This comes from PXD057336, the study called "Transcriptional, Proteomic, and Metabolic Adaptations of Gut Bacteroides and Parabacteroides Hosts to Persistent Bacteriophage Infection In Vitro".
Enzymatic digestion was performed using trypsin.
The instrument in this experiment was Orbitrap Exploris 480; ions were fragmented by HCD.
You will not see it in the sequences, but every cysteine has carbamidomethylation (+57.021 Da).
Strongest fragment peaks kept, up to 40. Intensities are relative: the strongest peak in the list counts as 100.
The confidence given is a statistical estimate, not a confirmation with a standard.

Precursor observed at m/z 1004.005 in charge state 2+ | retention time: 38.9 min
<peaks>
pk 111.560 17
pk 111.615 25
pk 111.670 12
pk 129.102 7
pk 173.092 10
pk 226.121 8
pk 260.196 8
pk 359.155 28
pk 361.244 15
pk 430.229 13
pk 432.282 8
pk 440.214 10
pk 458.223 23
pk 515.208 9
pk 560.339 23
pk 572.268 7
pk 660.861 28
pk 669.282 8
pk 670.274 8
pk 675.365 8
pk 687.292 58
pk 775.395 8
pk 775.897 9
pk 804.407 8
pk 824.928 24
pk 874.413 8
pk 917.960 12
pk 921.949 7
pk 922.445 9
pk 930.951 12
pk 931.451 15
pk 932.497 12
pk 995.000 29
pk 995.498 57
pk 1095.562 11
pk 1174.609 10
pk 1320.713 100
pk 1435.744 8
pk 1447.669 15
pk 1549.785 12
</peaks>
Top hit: ATADVNDPKYKEDQATLK (99%)
Molecular formula: C86H139N23O32 | Theoretical neutral mass: 2005.9956 Da | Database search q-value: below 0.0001 | Neutral mass: 2005.995 Da | Order taken from the database: A1-T2, A3-D4, P8-K9
Explained peaks:
<peaks>
pk 111.560 17 <none>
pk 111.615 25 <none>
pk 111.670 12 <none>
pk 129.102 7 <y1-H2O>
pk 173.092 10 <b2>
pk 226.121 8 <b3-H2O>
pk 260.196 8 <y2>
pk 359.155 28 <b4>
pk 361.244 15 <y3>
pk 430.229 13 <a5>
pk 432.282 8 <y4>
pk 440.214 10 <b5-H2O>
pk 458.223 23 <b5>
pk 515.208 9 <none>
pk 560.339 23 <y5>
pk 572.268 7 <b6>
pk 660.861 28 <y11++>
pk 669.282 8 <b7-H2O>
pk 670.274 8 <none>
pk 675.365 8 <y6>
pk 687.292 58 <b7>
pk 775.395 8 <y13++>
pk 775.897 9 <y13++ 13C>
pk 804.407 8 <y7>
pk 824.928 24 <y14++>
pk 874.413 8 <b16++>
pk 917.960 12 <y16++>
pk 921.949 7 <b17-H2O++>
pk 922.445 9 <b17-NH3++>
pk 930.951 12 <b17++>
pk 931.451 15 <b17++ 13C>
pk 932.497 12 <y8>
pk 995.000 29 <p-H2O++>
pk 995.498 57 <p-NH3++>
pk 1095.562 11 <y9>
pk 1174.609 10 <none>
pk 1320.713 100 <y11>
pk 1435.744 8 <y12>
pk 1447.669 15 <b13>
pk 1549.785 12 <y13>
</peaks>